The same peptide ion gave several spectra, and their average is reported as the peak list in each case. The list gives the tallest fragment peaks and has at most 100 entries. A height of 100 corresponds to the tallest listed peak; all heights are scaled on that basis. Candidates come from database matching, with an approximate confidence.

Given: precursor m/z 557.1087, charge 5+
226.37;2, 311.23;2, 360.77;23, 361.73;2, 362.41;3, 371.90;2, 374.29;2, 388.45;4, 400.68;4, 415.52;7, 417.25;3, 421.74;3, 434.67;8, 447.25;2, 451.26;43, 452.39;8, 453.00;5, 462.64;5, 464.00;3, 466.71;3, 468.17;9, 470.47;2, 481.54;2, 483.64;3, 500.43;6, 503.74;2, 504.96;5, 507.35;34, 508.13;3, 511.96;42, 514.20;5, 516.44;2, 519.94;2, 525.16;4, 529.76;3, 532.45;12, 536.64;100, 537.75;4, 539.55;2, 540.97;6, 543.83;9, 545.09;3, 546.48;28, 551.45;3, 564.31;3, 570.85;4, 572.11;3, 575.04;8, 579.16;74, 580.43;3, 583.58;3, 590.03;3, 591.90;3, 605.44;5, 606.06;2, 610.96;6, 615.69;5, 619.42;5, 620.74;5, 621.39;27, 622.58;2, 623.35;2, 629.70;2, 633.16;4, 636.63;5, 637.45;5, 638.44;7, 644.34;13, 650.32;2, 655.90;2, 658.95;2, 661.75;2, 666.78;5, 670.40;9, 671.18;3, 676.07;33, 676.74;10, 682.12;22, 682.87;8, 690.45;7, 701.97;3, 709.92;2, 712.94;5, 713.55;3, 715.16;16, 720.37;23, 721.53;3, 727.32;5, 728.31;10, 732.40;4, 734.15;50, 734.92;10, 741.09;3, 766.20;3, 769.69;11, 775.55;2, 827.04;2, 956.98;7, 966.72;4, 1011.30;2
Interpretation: (+304.21)-HADFPGSNNGTGLFQTIVGLK(+304.21)
ID confidence: very high
Alternative assignments: none
PTMs: an iTRAQ 8-plex tag on the N-terminus and an iTRAQ 8-plex tag on K21 | Calculated monoisotopic mass: 2780.5071 Da | Bond coverage: 5 of 20 | Protein: Phosphoribulokinase, chloroplastic (At1g32060, P25697) | Residues: 354-374 | Residues the ladder does not order: H1-N9, G10-I17
Assigned peaks: {"y4(2+)": 360.77, "y1": 451.26, "y1 isotope": 452.39, "y2-18": 546.48, "y2": 564.31, "y3": 621.39, "y3 isotope": 622.58, "y4": 720.37, "y4 isotope": 721.53, "y12(2+)": 769.69}

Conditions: The analysed material came from Arabidopsis thaliana. The method of fragmentation was CID. Fragment masses are of low resolution, good to about 0.5 m/z.